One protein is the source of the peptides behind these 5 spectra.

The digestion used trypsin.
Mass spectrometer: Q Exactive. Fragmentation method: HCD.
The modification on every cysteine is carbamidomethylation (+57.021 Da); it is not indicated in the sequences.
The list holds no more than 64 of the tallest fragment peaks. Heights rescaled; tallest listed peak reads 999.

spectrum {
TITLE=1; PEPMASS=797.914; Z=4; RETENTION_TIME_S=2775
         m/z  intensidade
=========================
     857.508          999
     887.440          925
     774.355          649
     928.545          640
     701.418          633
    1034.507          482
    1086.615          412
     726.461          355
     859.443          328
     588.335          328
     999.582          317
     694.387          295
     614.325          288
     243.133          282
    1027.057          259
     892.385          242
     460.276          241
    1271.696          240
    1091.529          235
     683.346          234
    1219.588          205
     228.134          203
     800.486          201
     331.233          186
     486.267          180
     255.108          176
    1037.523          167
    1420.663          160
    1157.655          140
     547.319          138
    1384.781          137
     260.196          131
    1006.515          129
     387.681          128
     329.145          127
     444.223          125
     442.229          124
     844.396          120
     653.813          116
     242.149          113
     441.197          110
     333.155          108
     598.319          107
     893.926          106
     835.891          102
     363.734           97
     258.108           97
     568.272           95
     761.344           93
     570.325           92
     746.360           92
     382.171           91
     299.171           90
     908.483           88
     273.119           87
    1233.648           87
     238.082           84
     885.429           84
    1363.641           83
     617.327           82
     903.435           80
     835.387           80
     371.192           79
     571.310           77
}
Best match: SRLEGACIFGQSGGPTSVINASAAGVIQEALK (0.99)
Fragment annotation:
ion	m/z
int. IN	228.134
int. IQ	242.149
int. LE	243.133
int. GQS-H2O	255.108
int. QE	258.108
y2	260.196
int. GQS	273.119
int. INA	299.171
int. QEA	329.145
y3	331.233
int. FGQ	333.155
int. IQE	371.192
b7^2	387.681
int. IQEA	442.229
b8^2	444.223
y4	460.276
b4	486.267
y5-H2O	570.325
y5-NH3	571.310
y5	588.335
b6	614.325
b12^2	653.813
y6	701.418
a7	746.360
b7	774.355
y7	800.486
b17-H2O^2	844.396
y8	857.508
a8	859.443
b8	887.440
b18-H2O^2	893.926
y9	928.545
y10	999.582
a9	1006.515
b9	1034.507
y11	1086.615
b10	1091.529
y12	1157.655
b11	1219.588
y13	1271.696
b13	1363.641
y14	1384.781
b14	1420.663

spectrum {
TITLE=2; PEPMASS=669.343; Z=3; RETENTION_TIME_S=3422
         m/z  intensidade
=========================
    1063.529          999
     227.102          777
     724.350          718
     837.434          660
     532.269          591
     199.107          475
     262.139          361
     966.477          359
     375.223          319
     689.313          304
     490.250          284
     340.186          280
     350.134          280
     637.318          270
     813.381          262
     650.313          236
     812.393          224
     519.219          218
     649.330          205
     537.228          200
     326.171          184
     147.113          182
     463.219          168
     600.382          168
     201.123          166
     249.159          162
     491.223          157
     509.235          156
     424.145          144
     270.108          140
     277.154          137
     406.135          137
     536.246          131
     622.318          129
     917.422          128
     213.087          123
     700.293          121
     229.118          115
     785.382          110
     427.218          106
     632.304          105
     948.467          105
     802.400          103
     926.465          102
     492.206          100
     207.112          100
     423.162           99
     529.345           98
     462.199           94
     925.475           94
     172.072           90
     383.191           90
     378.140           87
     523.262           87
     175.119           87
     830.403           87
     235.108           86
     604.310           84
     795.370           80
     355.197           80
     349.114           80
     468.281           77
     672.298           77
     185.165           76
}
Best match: GNGPDLIYLPELSFDIDK (0.99)
Fragment annotation:
ion	m/z
y1	147.113
b2	172.072
int. PE-CO	199.107
int. LS	201.123
int. SF-CO	207.112
int. PD	213.087
int. PE	227.102
int. DL	229.118
int. SF	235.108
int. IY-CO	249.159
y2	262.139
int. GPD	270.108
int. IY	277.154
int. PDL	326.171
int. LPE	340.186
int. SFD	350.134
y3	375.223
int. GPDL	383.191
b5-H2O	423.162
b5-NH3	424.145
int. PELS	427.218
int. LSFD	463.219
y4	490.250
y9-H2O^2	523.262
y9^2	532.269
b6-H2O	536.246
b6-NH3	537.228
y5	637.318
b7-H2O	649.330
b7-NH3	650.313
int. PELSFD	689.313
y6	724.350
b8-H2O	812.393
b8-NH3	813.381
b8	830.403
y7	837.434
b9-H2O	925.475
b9-NH3	926.465
y8-H2O	948.467
y8	966.477
y9	1063.529

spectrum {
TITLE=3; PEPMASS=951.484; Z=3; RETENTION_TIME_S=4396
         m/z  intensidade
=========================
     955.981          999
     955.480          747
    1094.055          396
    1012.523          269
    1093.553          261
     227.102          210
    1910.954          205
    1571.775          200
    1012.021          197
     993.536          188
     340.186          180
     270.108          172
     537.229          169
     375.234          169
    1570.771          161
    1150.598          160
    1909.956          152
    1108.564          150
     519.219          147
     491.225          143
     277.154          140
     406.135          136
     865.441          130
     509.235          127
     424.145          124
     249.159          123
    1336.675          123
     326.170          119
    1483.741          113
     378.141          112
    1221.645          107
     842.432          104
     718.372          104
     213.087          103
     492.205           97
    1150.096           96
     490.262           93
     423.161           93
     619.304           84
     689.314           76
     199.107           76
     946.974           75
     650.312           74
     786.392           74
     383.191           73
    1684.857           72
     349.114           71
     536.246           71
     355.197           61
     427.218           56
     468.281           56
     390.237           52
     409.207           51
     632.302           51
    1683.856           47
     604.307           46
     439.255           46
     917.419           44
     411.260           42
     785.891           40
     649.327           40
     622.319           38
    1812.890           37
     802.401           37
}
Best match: GNGPDLIYLPELSFDIDKFVEDVTR (0.99)
Fragment annotation:
ion	m/z
int. PE-CO	199.107
int. PD	213.087
int. PE	227.102
int. IY-CO	249.159
int. GPD	270.108
int. IY	277.154
int. PDL	326.170
int. LPE	340.186
y3	375.234
int. GPDL	383.191
int. LIY	390.237
b5-H2O	423.161
b5-NH3	424.145
int. PELS	427.218
int. PDLI	439.255
y4	490.262
b6-H2O	536.246
b6-NH3	537.229
y5	619.304
b7-H2O	649.327
b7-NH3	650.312
int. PELSFD	689.314
y6	718.372
y13^2	785.891
y13^2 isotope	786.392
y14^2	842.432
y7	865.441
y16-NH3^2	946.974
y16^2	955.480
y16^2 isotope	955.981
y8	993.536
y17^2	1012.021
y17^2 isotope	1012.523
y18^2	1093.553
y18^2 isotope	1094.055
y9	1108.564
y19^2	1150.096
y19^2 isotope	1150.598
y10	1221.645
y11	1336.675
y12	1483.741
y13	1570.771
y13 isotope	1571.775
y14	1683.856
y14 isotope	1684.857
y15	1812.890
y16	1909.956
y16 isotope	1910.954

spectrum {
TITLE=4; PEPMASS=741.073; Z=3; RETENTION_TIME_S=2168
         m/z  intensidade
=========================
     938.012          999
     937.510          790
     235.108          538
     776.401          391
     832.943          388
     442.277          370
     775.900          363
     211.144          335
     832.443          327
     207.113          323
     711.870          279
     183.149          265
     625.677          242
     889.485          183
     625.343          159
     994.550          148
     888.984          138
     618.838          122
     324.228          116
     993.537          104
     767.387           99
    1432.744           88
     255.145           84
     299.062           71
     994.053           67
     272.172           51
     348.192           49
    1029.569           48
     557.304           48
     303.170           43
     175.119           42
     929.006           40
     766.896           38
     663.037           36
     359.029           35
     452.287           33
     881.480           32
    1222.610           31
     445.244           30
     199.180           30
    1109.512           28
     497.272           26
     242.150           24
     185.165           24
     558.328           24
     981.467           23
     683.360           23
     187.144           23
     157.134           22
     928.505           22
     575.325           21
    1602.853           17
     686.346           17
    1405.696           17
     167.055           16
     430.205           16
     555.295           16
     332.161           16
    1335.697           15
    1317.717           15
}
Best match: YALPLIQGESRPPIEDGLPR (0.99)
Fragment annotation:
ion	m/z
y1	175.119
int. LP-CO	183.149
a2	207.113
int. LP	211.144
b2	235.108
int. IQ	242.150
y2-NH3	255.145
y2	272.172
int. LPL	324.228
b3	348.192
int. GESR	430.205
y4	442.277
b4	445.244
int. PLIQ	452.287
y9^2	497.272
y5	557.304
b5	558.328
y10^2	575.325
y11^2	618.838
y17^3	625.343
y17^3 isotope	625.677
y18^3	663.037
y12^2	683.360
y6	686.346
y13^2	711.870
y14-H2O^2	766.896
y14-NH3^2	767.387
y14^2	775.900
y14^2 isotope	776.401
y15^2	832.443
y15^2 isotope	832.943
y16^2	888.984
y16^2 isotope	889.485
y17-H2O^2	928.505
y17-H2O^2 isotope	929.006
y17^2	937.510
y17^2 isotope	938.012
y9	993.537
y18^2	994.053
y18^2 isotope	994.550
y19^2	1029.569
y13-NH3	1405.696

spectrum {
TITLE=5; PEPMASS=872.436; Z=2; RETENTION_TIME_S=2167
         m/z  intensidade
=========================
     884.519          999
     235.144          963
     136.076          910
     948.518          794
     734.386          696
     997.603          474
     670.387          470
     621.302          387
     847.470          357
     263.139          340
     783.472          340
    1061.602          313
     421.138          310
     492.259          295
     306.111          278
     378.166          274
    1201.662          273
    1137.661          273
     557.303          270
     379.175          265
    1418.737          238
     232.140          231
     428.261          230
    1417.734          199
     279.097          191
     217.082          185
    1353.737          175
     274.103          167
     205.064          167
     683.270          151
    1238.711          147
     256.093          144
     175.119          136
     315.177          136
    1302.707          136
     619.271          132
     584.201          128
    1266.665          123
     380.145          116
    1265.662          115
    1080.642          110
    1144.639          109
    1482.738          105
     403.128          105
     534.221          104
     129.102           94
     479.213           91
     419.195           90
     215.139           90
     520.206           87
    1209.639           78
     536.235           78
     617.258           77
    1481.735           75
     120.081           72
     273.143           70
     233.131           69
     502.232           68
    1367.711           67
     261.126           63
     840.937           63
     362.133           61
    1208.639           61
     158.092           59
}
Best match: VYDTGM[Oxidation]ITILEIM[Oxidation]GR (0.99)
Fragment annotation:
ion	m/z
imm(Y)	136.076
y1-NH3	158.092
y1	175.119
int. GM[Oxidation]	205.064
int. IT	215.139
int. DT	217.082
y2	232.140
int. M[Oxidation]I-CO	233.131
a2	235.144
int. DTG-H2O	256.093
int. M[Oxidation]I	261.126
b2	263.139
int. DTG	274.103
int. YD	279.097
int. TGM[Oxidation]	306.111
y3-CH4SO	315.177
int. YDT-H2O	362.133
b3	378.166
y3	379.175
int. YDT	380.145
int. TGM[Oxidation]I	419.195
int. DTGM[Oxidation]	421.138
y4-CH4SO	428.261
b4	479.213
y4	492.259
b5	536.235
y5-CH4SO	557.303
b6-CH4SO	619.271
y5	621.302
y6-CH4SO	670.387
b6	683.270
y6	734.386
y7-CH4SO	783.472
y7	847.470
y8-CH4SO	884.519
y8	948.518
y9-CH4SO	997.603
y9	1061.602
y10-CH4SO	1144.639
y11-CH4SO	1201.662
y10	1208.639
y10 isotope	1209.639
y11	1265.662
y11 isotope	1266.665
y12-CH4SO	1302.707
y13-CH4SO	1417.734
y13-CH4SO isotope	1418.737
y13	1481.735
y13 isotope	1482.738

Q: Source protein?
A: Pyrophosphate--fructose 6-phosphate 1-phosphotransferase (pfp, A3DCA6, Acetivibrio thermocellus).

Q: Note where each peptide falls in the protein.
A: SRLEGACIFGQSGGPTSVINASAAGVIQEALK (2-33), VYDTGMITILEIMGR (177-191), GNGPDLIYLPELSFDIDK (207-224), GNGPDLIYLPELSFDIDKFVEDVTR (207-231), YALPLIQGESRPPIEDGLPR (385-404).

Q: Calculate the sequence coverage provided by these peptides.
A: 92 of the 415 residues, or 22%.